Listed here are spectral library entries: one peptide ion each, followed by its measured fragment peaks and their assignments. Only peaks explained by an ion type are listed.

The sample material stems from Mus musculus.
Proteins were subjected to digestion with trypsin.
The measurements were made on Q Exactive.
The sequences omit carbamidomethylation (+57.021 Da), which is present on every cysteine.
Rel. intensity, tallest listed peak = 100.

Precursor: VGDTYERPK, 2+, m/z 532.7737
112.087; 10 "immonium R-17"
129.103; 51 "a2"
136.076; 36 "immonium Y"
147.113; 9 "y1"
157.097; 56 "b2"
173.056; 10 "int(GD)"
189.087; 16 "int(DT-28)"
217.082; 11 "int(DT)"
226.155; 11 "y2-18"
237.124; 18 "int(TY-28)"
244.166; 31 "y2"
256.093; 10 "int(GDT-18)"
265.118; 9 "int(TY)"
272.124; 27 "b3"
274.104; 21 "int(GDT)"
286.152; 11 "int(ER)"
346.690; 10 "y5^2"
355.161; 3 "b4-18"
373.172; 7 "b4"
383.240; 9 "y3-17"
388.208; 3 "y6-18^2"
397.214; 13 "y6^2"
400.267; 34 "y3"
449.215; 13 "int(YER)"
474.234; 6 "y8-18^2"
483.240; 11 "y8^2"
511.299; 7 "y4-18"
529.310; 54 "y4"
550.264; 13 "int(TYER)"
675.347; 9 "y5-17"
692.373; 73 "y5"
776.399; 6 "y6-17"
793.421; 65 "y6"
891.424; 9 "y7-17"
908.447; 31 "y7"
947.461; 18 "y8-18"
948.450; 18 "y8-17"
965.470; 100 "y8"
Probability correct: 99%